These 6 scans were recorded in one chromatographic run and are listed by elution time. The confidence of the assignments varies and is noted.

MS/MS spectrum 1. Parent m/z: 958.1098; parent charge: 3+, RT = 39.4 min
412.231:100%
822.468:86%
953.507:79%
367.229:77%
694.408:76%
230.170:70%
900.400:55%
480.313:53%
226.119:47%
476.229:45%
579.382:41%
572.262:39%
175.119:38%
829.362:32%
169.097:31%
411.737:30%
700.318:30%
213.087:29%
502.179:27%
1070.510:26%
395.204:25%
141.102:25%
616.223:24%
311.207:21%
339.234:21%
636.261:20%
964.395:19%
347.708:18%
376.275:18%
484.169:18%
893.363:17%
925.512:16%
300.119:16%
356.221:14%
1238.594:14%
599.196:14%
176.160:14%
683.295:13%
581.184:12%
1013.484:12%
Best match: (+229.16)-HLVDQMPDSSDNPAGLAEQC(+57.02)P(+15.99)GMR with an M+2 precursor
Assignment confidence: moderate
Could also be: (+229.16)-HLVDQMPDSSDNPAGLAEQC(+57.02)PGM(+15.99)R with an M+2 precursor - very low
Annotated peaks, taking the likeliest candidate: y1 +R = 175.119, y4 +P(+15.99)GM = 476.229, y5 +C(+57.02) = 636.261, y7 +EQ = 893.363, y8 +A = 964.395, b1 +(+229.16)-H = 367.229, b2 +L = 480.313, b3 +V = 579.382, b4 +D = 694.408, b4^2 = 347.708, b5 +Q = 822.468, b5^2 = 411.737, b6 +M = 953.507, a1 = 339.234, a6 = 925.512, int PA-28 = 141.102, int PA = 169.097, int PD = 213.087, int PAG = 226.119, int PDS = 300.119, int PDSSD = 502.179, int PDSSDN = 616.223, cleaved tag = 230.170

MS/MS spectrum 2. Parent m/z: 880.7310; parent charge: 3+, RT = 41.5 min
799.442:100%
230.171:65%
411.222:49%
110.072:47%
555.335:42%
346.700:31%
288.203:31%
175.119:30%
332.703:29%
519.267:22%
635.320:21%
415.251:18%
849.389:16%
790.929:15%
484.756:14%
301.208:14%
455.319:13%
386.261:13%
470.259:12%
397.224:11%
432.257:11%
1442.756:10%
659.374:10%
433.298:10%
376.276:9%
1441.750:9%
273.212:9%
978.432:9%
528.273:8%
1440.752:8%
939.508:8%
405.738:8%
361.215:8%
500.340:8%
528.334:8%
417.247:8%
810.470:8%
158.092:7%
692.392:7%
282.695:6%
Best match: (+229.16)-PK(+100.02)HEFSVDMTC(+57.02)EGC(+57.02)AEAVSR with an M+1 precursor
Assignment confidence: high
Annotated peaks: y1 +R = 175.119, y4 +AVS = 432.257, y8 = 849.389, y9 +E = 978.432, b2 +(+229.16)-PK(+100.02) = 555.335, b3 +H = 692.392, b3^2 = 346.700, b4^2 +E = 411.222, b5^2 +F = 484.756, b6^2 +S = 528.273, b8^2 +VD = 635.320, y1-17 = 158.092, b6-18^2 = 519.267, imm. H = 110.072, cleaved tag = 230.171

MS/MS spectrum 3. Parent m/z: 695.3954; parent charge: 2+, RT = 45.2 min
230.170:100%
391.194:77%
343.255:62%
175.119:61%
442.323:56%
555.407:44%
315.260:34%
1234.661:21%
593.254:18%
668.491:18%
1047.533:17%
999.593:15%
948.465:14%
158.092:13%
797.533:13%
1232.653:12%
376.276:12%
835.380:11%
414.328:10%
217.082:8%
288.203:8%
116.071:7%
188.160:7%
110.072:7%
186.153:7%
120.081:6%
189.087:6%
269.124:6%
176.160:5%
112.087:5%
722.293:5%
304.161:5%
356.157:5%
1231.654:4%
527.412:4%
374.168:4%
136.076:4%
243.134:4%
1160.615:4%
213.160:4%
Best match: (+229.16)-LVIIESDSER
Assignment confidence: moderate
Annotated peaks: y1 +R = 175.119, y2 +E = 304.161, y3 +S = 391.194, y5 +SD = 593.254, y6 +E = 722.293, y7 +I = 835.380, y8 +I = 948.465, y9 +V = 1047.533, b1 +(+229.16)-L = 343.255, b2 +V = 442.323, b3 +I = 555.407, b4 +I = 668.491, b5 +E = 797.533, b7 +SD = 999.593, y1-17 = 158.092, y3-17 = 374.168, a1 = 315.260, a2 = 414.328, a3 = 527.412, int ES-28 = 189.087, int VI = 213.160, int ES = 217.082, int IE = 243.134, imm. R-17 = 112.087, cleaved tag = 230.170

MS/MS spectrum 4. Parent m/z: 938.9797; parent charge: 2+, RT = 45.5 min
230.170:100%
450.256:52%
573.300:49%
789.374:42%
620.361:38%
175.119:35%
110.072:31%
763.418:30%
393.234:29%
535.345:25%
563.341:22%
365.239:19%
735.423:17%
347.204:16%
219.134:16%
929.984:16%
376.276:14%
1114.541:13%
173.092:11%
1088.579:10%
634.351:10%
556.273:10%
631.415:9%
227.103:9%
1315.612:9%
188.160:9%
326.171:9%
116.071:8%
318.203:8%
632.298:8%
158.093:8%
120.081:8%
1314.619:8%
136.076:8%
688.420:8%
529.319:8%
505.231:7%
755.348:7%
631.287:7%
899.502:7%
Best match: (+229.16)-YGIGE(+14.02)PLDSEPETAR
Assignment confidence: high
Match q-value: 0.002
Annotated peaks: y1 +R = 175.119, y3 +TA = 347.204, y5 +PE = 573.300, y7 +SE = 789.374, y10 +PLD = 1114.541, y12 +GE(+14.02) = 1314.619, b1 +(+229.16)-Y = 393.234, b2 +G = 450.256, b3 +I = 563.341, b4 +G = 620.361, b5 +E(+14.02) = 763.418, b8 +PLD = 1088.579, y1-17 = 158.093, y5-17 = 556.273, a1 = 365.239, a3 = 535.345, a5 = 735.423, int TA = 173.092, int EP = 227.103, int PLD = 326.171, imm. Y = 136.076, cleaved tag = 230.170, y12 isotope = 1315.612

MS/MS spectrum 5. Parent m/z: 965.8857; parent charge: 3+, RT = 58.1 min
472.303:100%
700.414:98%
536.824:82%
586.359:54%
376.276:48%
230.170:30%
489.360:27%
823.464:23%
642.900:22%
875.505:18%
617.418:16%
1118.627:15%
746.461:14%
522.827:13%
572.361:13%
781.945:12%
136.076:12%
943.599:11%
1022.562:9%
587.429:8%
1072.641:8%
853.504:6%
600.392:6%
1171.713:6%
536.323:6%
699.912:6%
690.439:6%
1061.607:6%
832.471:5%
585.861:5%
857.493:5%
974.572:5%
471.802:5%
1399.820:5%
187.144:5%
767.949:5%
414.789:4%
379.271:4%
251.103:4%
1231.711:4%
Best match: (+229.16)-K(+229.16)LGADEVIDYTLGSVEEQLK(+229.16) with an M+1 precursor
Assignment confidence: very high
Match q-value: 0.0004
Annotated peaks: y1 +K(+229.16) = 376.276, y2 +L = 489.360, y3 +Q = 617.418, y4 +E = 746.461, y5 +E = 875.505, y6 +V = 974.572, y7 +S = 1061.607, y8 +G = 1118.627, y9 +L = 1231.711, b1 +(+229.16)-K(+229.16) = 587.429, b3^2 +LG = 379.271, b4^2 +A = 414.789, b5 +D = 943.599, b5^2 = 472.303, b6 +E = 1072.641, b6^2 = 536.824, b7 +V = 1171.713, b7^2 = 586.359, b8^2 +I = 642.900, b9 +D = 1399.820, b9^2 = 700.414, b10^2 +Y = 781.945, b11^2 +T = 832.471, y3-17 = 600.392, y5-18 = 857.493, b11-18^2 = 823.464, imm. Y = 136.076, cleaved tag = 230.170

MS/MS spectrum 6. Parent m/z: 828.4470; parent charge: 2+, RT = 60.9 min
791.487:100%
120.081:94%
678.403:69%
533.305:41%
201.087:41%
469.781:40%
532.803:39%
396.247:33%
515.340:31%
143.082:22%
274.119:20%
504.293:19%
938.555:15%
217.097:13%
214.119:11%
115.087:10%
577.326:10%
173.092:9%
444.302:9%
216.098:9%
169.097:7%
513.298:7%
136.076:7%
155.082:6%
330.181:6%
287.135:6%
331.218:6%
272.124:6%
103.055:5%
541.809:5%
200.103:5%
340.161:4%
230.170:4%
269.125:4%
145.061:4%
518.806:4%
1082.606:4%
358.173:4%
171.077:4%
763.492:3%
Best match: (+229.16)-TLAYLFSGAAAAAEA
Assignment confidence: very high
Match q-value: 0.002
Termini: one end was not made by the enzyme
Annotated peaks: b1 +(+229.16)-T = 331.218, b2 +L = 444.302, b3 +A = 515.340, b4 +Y = 678.403, b5 +L = 791.487, b6 +F = 938.555, b8 +SG = 1082.606, y2-18 = 201.087, y3-18 = 272.124, a5 = 763.492, int AA-28 = 115.087, int AA = 143.082, int SG = 145.061, int GAA = 200.103, int AAA = 214.119, int SGA = 216.098, int SGAA = 287.135, imm. F = 120.081, imm. Y = 136.076, cleaved tag = 230.170

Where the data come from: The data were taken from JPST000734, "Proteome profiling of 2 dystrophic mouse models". Origin (species): Mus musculus. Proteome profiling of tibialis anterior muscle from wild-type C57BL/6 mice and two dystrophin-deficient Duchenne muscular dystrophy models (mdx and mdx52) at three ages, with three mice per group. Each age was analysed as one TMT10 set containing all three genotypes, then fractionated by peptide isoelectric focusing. Sample details: strain: C57BL/6 background; material: tibialis anterior muscle; health: mixed: healthy and Duchenne muscular dystrophy models; multiplexed genotypes: wild type, mdx, mdx52 (3 mice each); fraction: IEF fraction 28. Digested with trypsin. Mass spectrometer Q Exactive, fragmentation HCD.